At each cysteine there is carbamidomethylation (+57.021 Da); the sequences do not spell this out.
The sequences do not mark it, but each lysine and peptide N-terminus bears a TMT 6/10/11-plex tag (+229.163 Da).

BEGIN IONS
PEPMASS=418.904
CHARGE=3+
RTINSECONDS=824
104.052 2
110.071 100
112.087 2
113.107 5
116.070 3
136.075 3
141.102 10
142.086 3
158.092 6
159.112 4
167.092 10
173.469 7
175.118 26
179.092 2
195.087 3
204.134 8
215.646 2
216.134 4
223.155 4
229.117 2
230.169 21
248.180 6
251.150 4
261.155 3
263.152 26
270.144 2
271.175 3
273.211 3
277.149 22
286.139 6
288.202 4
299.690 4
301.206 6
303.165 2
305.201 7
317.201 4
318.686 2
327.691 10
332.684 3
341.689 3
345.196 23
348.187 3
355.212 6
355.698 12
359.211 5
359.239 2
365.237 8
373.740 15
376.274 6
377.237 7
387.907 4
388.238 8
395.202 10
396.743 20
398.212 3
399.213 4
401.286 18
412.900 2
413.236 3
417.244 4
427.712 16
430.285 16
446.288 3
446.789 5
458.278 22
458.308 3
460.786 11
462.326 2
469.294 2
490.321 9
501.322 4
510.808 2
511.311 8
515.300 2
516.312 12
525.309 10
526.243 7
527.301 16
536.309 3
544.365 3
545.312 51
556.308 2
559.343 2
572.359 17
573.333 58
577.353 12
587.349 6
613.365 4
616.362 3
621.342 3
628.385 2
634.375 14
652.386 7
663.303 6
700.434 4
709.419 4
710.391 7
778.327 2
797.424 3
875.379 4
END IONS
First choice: DISHGDLIR
Conf.: firm
Close rivals: none
Cleavages seen: 8 of 8 | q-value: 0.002 | Protein's organism: Chaetomium thermophilum | Measured neutral mass: 1253.690 Da
Peak identities:
110.071 imm(H)
112.087 imm(R-NH3)
158.092 y1-NH3
167.092 int. HG-CO
175.118 y1
195.087 int. HG
229.117 int. DL
230.169 tag ion
271.175 y2-NH3
286.139 int. GDL
288.202 y2
317.201 a1
332.684 b4-H2O++
341.689 b4++
345.196 b1
355.698 y6++
395.202 int. ISHG
399.213 y7++
401.286 y3
412.900 prec-H2O+++
413.236 prec-H2O+++ M+1
427.712 b6++
430.285 a2
458.278 b2
516.312 y4
527.301 b3-H2O
545.312 b3
556.308 y5-NH3
573.333 y5
710.391 y6
797.424 y7

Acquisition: Sample organism: Thermochaetoides thermophila. Sample details: strain: CGMCC 3.17990; material: mycelium; medium: CCM medium; time: 3 days growth; temperature: 30, 50 and 55 °C mixed in one TMT set; fraction: 12. The digestion used trypsin. The measurements used Q Exactive Plus as the mass spectrometer and HCD for fragmentation.